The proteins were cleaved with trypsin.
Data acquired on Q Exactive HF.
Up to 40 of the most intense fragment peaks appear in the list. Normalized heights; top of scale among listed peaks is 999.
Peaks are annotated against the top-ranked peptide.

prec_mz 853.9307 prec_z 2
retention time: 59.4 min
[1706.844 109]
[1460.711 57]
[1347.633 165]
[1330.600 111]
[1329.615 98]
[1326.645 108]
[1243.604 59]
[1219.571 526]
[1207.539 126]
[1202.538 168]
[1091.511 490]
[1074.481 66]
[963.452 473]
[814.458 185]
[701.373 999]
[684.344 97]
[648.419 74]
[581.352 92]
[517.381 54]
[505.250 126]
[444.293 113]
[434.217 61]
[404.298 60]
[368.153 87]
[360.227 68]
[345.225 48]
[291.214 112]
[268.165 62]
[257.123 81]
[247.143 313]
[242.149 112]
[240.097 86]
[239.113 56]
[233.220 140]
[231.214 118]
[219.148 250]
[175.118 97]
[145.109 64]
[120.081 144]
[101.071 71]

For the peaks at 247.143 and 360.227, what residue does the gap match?
A difference of 113.084 is observed; it matches leucine or isoleucine (L/I), residue mass 113.084.

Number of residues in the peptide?
14 residues.

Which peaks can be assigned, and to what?
701.373 -> y6; 1219.571 -> y10; 1091.511 -> y9; 963.452 -> y8; 247.143 -> b2; 219.148 -> a2; 814.458 -> y7; 1202.538 -> y10-NH3; 1347.633 -> y11; 120.081 -> imm F; 505.250 -> y4; 242.149 -> internal LQ; 1330.600 -> y11-NH3; 1706.844 -> precursor; 175.118 -> y1; 684.344 -> y6-NH3; 257.123 -> internal QQ; 101.071 -> imm Q; 360.227 -> b3; 1074.481 -> y9-NH3; 268.165 -> internal PVA; 434.217 -> y3; 1460.711 -> y12

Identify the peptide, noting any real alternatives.
VFLQQQC(+45.99)IPVAMQR
Confidence: confident

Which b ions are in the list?
b2 and b3.

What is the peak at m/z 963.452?
What appears at m/z 963.452 is y8, namely the last 8 residues (CIPVAMQR), charge 1+.

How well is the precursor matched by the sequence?
theoretical_mz=853.9306; error=+0.1 ppm.